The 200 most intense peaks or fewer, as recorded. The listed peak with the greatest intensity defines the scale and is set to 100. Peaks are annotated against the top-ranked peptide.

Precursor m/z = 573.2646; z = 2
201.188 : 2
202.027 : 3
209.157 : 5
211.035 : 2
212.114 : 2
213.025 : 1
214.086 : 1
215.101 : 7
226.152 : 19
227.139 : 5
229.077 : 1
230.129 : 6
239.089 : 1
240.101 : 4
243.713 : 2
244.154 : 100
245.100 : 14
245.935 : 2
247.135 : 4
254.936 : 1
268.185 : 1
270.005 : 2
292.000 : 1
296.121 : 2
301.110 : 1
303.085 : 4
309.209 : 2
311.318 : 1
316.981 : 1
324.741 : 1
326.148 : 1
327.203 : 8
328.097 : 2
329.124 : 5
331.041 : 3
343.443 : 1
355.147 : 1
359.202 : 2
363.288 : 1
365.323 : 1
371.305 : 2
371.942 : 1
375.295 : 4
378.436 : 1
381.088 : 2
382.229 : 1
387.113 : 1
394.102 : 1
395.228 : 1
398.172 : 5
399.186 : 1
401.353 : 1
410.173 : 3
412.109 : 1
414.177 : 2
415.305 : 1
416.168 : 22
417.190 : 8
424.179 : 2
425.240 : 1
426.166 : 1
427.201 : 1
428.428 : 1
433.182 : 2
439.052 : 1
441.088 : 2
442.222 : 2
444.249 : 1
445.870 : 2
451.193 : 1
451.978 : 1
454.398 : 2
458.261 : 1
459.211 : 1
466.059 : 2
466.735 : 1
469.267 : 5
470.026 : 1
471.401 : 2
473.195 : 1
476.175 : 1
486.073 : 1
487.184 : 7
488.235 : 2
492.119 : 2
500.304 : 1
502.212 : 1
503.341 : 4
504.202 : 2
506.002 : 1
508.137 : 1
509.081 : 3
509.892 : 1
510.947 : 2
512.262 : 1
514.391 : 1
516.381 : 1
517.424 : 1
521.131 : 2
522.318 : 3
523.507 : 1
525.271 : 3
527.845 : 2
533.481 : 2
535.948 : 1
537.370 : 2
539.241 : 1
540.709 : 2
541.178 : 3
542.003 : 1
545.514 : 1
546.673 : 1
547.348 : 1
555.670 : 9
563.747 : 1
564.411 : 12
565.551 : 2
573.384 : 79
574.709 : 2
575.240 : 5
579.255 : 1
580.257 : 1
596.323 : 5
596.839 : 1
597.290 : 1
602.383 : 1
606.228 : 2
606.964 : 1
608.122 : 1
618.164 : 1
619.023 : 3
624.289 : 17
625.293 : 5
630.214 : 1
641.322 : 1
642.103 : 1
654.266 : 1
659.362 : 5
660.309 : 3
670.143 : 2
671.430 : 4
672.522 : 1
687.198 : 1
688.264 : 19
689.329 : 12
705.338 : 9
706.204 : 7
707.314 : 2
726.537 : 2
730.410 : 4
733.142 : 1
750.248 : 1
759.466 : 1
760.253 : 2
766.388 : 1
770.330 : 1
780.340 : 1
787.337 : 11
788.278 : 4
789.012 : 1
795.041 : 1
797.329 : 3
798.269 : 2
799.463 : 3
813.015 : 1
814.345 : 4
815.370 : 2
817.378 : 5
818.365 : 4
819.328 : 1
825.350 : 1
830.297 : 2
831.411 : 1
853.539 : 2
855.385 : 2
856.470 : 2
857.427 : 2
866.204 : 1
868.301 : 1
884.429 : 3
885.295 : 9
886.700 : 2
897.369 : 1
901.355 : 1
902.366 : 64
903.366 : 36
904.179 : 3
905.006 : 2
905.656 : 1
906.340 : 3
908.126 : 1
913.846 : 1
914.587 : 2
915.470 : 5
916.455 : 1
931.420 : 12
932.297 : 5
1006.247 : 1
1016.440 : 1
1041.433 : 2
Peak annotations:
ion	m/z
b8	902.37
b8 M+1	903.37
b4	416.17
y2-H2O	226.15
b6	624.29
y8	931.42
b7	787.34
b2	215.10
internal AHYD	487.18
b4-H2O	398.17
b6 M+1	625.29
y2-NH3	227.14
y7	817.38
internal NSAH	410.17
y3	359.20
y5-H2O	641.32
b7-NH3	770.33
Top hit: DVNSAHYDPK, near certain
Formula: C49H72N14O18; Calculated mass: 1144.5149 Da; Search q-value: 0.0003; Neutral mass: 1144.515 Da

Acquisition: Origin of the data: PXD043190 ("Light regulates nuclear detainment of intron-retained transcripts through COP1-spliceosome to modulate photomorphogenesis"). Taxon: Arabidopsis thaliana. Sample details: genotype: DCS5 overexpression (YFP tag); treatment: immunoprecipitation bait DCS5 (YFP tag). The peptides result from digestion with trypsin. The measurements used Orbitrap Fusion as the mass spectrometer and HCD for fragmentation.